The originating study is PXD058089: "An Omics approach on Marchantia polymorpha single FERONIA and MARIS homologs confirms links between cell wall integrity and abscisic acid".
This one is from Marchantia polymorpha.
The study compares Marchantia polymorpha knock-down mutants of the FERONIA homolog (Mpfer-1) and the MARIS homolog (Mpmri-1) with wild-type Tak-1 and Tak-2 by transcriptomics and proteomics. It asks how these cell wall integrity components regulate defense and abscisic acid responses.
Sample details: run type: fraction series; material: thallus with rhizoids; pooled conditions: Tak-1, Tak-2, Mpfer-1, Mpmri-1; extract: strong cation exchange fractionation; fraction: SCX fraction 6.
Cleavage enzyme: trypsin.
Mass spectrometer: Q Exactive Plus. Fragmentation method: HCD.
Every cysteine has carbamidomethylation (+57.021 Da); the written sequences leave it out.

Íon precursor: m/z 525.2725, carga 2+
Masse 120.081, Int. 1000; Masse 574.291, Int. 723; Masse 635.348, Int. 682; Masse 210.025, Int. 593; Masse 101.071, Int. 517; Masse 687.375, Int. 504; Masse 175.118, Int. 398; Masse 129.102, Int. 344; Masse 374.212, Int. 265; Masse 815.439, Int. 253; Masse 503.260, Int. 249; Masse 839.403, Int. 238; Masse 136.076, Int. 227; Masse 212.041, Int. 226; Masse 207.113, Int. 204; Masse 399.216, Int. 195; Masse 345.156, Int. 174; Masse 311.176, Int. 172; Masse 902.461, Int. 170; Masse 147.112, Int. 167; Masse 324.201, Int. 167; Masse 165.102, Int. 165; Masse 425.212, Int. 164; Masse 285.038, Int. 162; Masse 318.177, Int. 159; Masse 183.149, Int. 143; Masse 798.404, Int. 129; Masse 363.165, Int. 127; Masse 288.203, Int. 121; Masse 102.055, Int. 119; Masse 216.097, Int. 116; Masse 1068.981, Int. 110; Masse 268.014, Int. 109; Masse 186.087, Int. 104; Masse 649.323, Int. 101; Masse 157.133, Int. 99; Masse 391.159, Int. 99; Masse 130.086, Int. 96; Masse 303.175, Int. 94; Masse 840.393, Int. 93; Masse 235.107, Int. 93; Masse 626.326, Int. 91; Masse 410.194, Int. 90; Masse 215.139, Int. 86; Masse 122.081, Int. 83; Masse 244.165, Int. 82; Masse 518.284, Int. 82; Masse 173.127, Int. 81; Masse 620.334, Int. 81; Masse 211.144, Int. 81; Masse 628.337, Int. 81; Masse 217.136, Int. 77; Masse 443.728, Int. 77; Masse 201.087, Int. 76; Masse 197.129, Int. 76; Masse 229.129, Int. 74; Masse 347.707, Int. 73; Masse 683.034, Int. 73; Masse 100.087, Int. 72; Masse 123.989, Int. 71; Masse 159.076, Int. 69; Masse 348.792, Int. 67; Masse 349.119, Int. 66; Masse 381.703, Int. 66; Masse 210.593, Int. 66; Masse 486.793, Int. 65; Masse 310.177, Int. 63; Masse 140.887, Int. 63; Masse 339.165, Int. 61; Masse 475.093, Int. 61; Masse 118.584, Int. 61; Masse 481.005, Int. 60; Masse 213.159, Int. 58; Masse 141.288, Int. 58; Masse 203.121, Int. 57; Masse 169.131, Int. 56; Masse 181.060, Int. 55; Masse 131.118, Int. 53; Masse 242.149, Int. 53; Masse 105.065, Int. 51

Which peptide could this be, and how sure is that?
FSQLAEAQR
Reliability: 0.99

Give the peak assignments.
101.071 is immonium Q; 102.055 is immonium E; 120.081 is immonium F; 175.118 is y1; 207.113 is a2; 235.107 is b2; 303.175 is y2; 345.156 is b3-H2O; 363.165 is b3; 374.212 is y3; 399.216 is y7-H2O^2; 503.260 is y4; 574.291 is y5; 687.375 is y6; 798.404 is y7-NH3; 815.439 is y7; 902.461 is y8

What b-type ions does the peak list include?
b2 and b3.